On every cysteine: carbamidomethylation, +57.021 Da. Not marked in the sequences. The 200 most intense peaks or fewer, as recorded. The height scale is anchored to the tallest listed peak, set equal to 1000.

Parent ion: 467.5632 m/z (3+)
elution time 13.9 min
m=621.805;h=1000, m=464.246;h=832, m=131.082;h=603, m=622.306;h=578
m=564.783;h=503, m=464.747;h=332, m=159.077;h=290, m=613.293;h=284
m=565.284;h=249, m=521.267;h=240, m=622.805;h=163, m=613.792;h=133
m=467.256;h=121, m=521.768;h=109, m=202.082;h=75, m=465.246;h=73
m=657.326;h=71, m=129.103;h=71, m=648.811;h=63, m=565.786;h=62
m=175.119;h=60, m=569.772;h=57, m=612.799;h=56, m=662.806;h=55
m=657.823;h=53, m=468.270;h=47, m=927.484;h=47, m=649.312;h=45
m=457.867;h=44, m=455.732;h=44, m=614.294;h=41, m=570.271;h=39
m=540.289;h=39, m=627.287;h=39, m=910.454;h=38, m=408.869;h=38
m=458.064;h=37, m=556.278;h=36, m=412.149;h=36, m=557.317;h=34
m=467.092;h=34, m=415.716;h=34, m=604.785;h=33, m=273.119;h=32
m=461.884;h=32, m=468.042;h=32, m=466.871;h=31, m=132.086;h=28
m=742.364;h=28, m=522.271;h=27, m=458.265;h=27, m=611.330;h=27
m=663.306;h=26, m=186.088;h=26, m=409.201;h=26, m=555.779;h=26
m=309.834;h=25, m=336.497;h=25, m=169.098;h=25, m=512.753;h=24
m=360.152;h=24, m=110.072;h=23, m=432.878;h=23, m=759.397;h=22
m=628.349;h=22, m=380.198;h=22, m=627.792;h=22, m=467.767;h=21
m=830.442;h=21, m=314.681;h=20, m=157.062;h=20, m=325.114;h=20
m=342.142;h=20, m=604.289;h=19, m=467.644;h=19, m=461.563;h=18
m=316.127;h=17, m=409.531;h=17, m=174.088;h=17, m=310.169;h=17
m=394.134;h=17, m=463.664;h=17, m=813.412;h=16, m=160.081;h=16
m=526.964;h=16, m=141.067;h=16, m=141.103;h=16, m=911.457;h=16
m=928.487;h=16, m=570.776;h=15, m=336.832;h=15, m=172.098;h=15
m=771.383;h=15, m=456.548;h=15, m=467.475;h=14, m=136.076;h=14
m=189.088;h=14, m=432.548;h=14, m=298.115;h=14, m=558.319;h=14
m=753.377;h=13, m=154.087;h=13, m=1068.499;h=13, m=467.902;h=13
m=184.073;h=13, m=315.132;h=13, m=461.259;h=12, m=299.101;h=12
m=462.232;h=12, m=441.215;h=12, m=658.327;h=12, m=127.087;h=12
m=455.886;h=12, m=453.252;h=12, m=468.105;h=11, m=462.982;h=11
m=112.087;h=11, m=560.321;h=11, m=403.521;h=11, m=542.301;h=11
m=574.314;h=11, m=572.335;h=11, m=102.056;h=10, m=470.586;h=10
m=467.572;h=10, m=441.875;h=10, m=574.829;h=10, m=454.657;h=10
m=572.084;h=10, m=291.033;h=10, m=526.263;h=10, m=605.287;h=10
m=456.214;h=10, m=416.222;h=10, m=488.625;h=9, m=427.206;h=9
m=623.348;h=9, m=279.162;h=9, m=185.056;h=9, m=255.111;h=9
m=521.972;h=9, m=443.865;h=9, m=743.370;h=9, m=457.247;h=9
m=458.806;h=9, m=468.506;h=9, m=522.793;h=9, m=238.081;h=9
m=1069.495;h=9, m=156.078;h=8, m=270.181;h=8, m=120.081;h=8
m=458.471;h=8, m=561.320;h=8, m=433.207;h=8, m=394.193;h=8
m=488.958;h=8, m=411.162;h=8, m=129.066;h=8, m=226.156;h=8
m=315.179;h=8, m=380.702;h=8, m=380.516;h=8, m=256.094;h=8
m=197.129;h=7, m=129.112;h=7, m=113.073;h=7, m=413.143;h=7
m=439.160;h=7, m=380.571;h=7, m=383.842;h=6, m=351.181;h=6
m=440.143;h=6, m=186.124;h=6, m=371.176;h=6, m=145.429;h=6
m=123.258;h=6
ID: SANSNPAMAPRER
Certainty: high
Modifications: none | Theoretical neutral mass: 1399.6626 Da | Share of listed intensity explained: 79% | Bond coverage: 10 of 12 | Protein: Somatostatin (SST, P61278) | Species: Homo sapiens | Residues the ladder does not order: P10-E12
Matched peaks: [(102.056, "imm. E"), (112.087, "imm. R-NH3"), (131.082, "a2"), (132.086, "a2 isotope"), (141.067, "b2-H2O"), (141.103, "internal PA-CO"), (159.077, "b2"), (160.081, "b2 isotope"), (169.098, "internal PA"), (174.088, "internal NS-CO"), (175.119, "y1"), (184.073, "internal NS-H2O"), (186.088, "internal AN"), (202.082, "internal NS"), (255.111, "b3-H2O"), (256.094, "b3-NH3"), (273.119, "b3"), (279.162, "y4++"), (298.115, "internal NSN-H2O"), (314.681, "y5++"), (316.127, "internal NSN"), (342.142, "b4-H2O"), (360.152, "b4"), (371.176, "internal PAMA"), (380.198, "y6++"), (380.702, "y6++ isotope"), (415.716, "y7++"), (416.222, "y7++ isotope"), (455.732, "y8-NH3++"), (461.563, "precursor-H2O+++"), (461.884, "precursor-NH3+++"), (464.246, "y8++"), (464.747, "y8++ isotope"), (465.246, "y8++ 2nd isotope"), (512.753, "y9-NH3++"), (521.267, "y9++"), (521.768, "y9++ isotope"), (522.271, "y9++ 2nd isotope"), (540.289, "y4-NH3"), (555.779, "y10-H2O++"), (557.317, "y4"), (558.319, "y4 isotope"), (564.783, "y10++"), (565.284, "y10++ isotope"), (565.786, "y10++ 2nd isotope"), (604.785, "b12-H2O++"), (605.287, "b12-H2O++ isotope"), (611.330, "y5-NH3"), (612.799, "y11-H2O++"), (613.293, "y11-NH3++"), (613.792, "y11-NH3++ isotope"), (614.294, "y11-NH3++ 2nd isotope"), (621.805, "y11++"), (622.306, "y11++ isotope"), (622.805, "y11++ 2nd isotope"), (628.349, "y5"), (648.811, "y12-NH3++"), (649.312, "y12-NH3++ isotope"), (657.326, "y12++"), (657.823, "y12++ isotope"), (658.327, "y12++ 2nd isotope"), (742.364, "y6-NH3"), (743.370, "y6-NH3 isotope"), (759.397, "y6"), (813.412, "y7-NH3"), (910.454, "y8-NH3"), (911.457, "y8-NH3 isotope"), (927.484, "y8"), (928.487, "y8 isotope")]

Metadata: The material is from Homo sapiens. Lysates: urea lysis, methanol/chloroform peptide extraction; supernatants acidified. Reduction/alkylation, Oasis HLB SPE. Nano-LC C18 (Poroshell 50 cm), 95 min gradient, Orbitrap Exploris 480 DDA, stepped HCD. Sample conditions: genotype: wild type. Prep note: protease digestion skipped. Analysis was carried out on Orbitrap Exploris 480.